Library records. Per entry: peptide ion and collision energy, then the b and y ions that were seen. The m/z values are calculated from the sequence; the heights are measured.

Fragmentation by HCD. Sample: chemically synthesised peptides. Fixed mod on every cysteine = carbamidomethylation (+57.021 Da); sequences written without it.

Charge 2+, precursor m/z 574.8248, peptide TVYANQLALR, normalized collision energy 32
175.119 100 y1
201.123 28 b2
288.203 13 y2
359.240 18 y3
472.324 12 y4
790.409 16 b7
861.446 32 b8
974.531 28 b9

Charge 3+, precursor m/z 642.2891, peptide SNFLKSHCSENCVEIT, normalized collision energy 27
120.066 31 y1
202.082 9 b2
233.150 19 y2
349.151 15 b3
362.192 1 y3
462.235 6 b4
487.729 1 b8++
590.330 1 b5
595.767 1 b10++
621.291 1 y5
652.788 9 b11++
677.362 1 b6
732.803 35 b12++
782.338 28 b13++
814.421 1 b7
846.859 100 b14++
903.401 12 b15++
1061.483 1 b9
1190.526 2 b10
1304.569 1 b11

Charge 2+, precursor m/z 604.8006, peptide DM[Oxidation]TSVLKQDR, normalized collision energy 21
175.119 35 y1
263.070 23 b2
290.146 7 y2
364.117 12 b3
418.204 23 y3
423.246 2 y7++
451.149 5 b4
473.769 21 y8++
546.299 24 y4
547.287 100 y9++
550.218 6 b5
659.383 45 y5
663.302 12 b6
758.452 17 y6
845.484 22 y7
919.455 2 b8
946.532 25 y8
1034.482 28 b9

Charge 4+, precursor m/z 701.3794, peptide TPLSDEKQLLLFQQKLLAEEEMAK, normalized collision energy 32
147.113 32 y1
199.108 52 b2
218.150 33 y2
312.192 28 b3
349.190 31 y3
386.198 6 b7++
399.224 13 b4
450.227 7 b8++
478.233 20 y4
506.769 27 b9++
514.251 27 b5
522.273 3 y13+++
563.311 21 b10++
581.313 7 y10++
607.276 26 y5
619.853 12 b11++
628.359 9 b16+++
643.293 20 b6
693.387 8 b12++
709.371 17 y12++
720.741 3 y18+++
736.318 39 y6
757.417 7 b13++
763.756 10 y19+++
771.388 35 b7
782.906 92 y13++
802.098 9 y20+++
807.355 100 y7
821.446 5 b14++
831.109 42 y21+++
839.448 88 y14++
868.803 34 y22+++
885.493 4 b15++
895.990 61 y15++
899.447 14 b8
901.154 11 y23+++
920.439 85 y8
942.035 3 b16++
952.532 35 y16++
998.578 4 b17++
1012.531 19 b9
1016.561 15 y17++
1033.523 67 y9
1080.609 5 y18++
1125.615 12 b10
1161.618 23 y10
1202.643 4 y20++
1238.699 9 b11
1289.677 15 y11
1385.767 4 b12
1417.736 4 y12
1564.804 4 y13

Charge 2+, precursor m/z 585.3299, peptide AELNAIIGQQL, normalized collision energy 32
132.102 42 y1
201.087 62 b2
260.160 100 y2
428.214 63 b4
445.241 17 y4
499.251 97 b5
558.325 49 y5
612.335 54 b6
725.419 25 b7